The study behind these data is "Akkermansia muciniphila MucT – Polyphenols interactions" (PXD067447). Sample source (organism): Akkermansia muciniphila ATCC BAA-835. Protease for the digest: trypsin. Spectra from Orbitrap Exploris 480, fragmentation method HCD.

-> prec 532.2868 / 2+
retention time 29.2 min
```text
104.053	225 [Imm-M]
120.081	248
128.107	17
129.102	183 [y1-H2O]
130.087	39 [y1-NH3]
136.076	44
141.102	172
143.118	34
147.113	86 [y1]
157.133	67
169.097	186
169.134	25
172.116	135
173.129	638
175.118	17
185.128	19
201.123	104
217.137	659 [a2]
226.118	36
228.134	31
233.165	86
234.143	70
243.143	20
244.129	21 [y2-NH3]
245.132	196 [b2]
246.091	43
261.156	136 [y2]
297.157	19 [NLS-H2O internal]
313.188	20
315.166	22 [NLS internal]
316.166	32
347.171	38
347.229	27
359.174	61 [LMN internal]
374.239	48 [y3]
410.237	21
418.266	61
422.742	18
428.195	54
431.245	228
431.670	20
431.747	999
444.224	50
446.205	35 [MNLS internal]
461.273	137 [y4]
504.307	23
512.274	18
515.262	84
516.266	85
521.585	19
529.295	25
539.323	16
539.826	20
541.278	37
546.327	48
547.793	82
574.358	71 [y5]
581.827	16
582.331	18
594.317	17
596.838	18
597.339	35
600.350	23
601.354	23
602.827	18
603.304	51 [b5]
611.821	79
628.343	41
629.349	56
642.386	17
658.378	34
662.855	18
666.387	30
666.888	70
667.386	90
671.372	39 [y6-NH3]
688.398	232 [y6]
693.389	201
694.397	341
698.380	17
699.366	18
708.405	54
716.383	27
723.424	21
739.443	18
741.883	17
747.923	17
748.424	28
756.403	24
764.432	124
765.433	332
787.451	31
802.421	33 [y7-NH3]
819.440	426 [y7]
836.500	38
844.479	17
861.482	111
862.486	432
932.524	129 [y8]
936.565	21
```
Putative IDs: {"MLMNLSINK": 0.50, "MLMNISINK": 0.50}
These differ only by I and L, which have the same mass.
Precursor neutral mass: 1062.559 Da
Looks chimeric with: SIPAFQALSK, 2+, precursor 531.30. Ions: b2 201.12, y2 234.14, y3 347.23, y4 418.27, y5 546.33, y6 693.39, y7 764.43, y8 861.48